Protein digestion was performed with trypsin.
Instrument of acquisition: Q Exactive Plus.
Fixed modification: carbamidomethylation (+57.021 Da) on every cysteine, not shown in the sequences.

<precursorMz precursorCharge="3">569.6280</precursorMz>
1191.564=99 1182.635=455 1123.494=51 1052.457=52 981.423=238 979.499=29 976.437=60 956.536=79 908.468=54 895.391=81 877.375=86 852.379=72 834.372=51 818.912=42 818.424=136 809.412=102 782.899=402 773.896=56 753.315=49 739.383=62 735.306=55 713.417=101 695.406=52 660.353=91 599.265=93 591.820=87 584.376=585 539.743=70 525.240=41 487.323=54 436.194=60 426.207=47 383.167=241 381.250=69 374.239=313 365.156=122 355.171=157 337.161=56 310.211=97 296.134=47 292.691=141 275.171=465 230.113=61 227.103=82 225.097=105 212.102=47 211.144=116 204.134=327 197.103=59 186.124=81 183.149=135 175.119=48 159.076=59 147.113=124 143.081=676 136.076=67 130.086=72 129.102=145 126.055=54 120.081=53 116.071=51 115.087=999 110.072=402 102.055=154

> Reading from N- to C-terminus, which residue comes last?
Residue: lysine (K).

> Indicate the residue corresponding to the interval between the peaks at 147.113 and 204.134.
Peak-to-peak difference 57.021; matches glycine (G), residue mass 57.021.

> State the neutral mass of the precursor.
The m/z less the proton mass (1.00728), all multiplied by 3, is 1705.862 Da.

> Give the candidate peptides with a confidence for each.
AASASHPEGSVEPIVAGK
Match confidence: 99%

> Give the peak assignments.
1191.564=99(unknown) 1182.635=455(y12) 1123.494=51(b12) 1052.457=52(unknown) 981.423=238(unknown) 979.499=29(unknown) 976.437=60(b11-H2O) 956.536=79(y10) 908.468=54(unknown) 895.391=81(b10) 877.375=86(b10-H2O) 852.379=72(unknown) 834.372=51(unknown) 818.912=42(unknown) 818.424=136(y17++) 809.412=102(y17-H2O++) 782.899=402(y16++) 773.896=56(y16-H2O++) 753.315=49(unknown) 739.383=62(y15++) 735.306=55(unknown) 713.417=101(y7) 695.406=52(y7-H2O) 660.353=91(y13++) 599.265=93(int PEGSVE) 591.820=87(y12++) 584.376=585(y6) 539.743=70(unknown) 525.240=41(b6) 487.323=54(y5) 436.194=60(unknown) 426.207=47(unknown) 383.167=241(int SASH) 381.250=69(int PIVA) 374.239=313(y4) 365.156=122(unknown) 355.171=157(unknown) 337.161=56(unknown) 310.211=97(int PIV) 296.134=47(int ASH) 292.691=141(y6++) 275.171=465(y3) 230.113=61(b3) 227.103=82(int PE) 225.097=105(int SH) 212.102=47(b3-H2O) 211.144=116(int PI) 204.134=327(y2) 197.103=59(int SH-CO) 186.124=81(y2-H2O) 183.149=135(int PI-CO) 175.119=48(unknown) 159.076=59(int AS) 147.113=124(y1) 143.081=676(b2) 136.076=67(unknown) 130.086=72(y1-NH3) 129.102=145(y1-H2O) 126.055=54(unknown) 120.081=53(unknown) 116.071=51(unknown) 115.087=999(a2) 110.072=402(immonium H) 102.055=154(immonium E)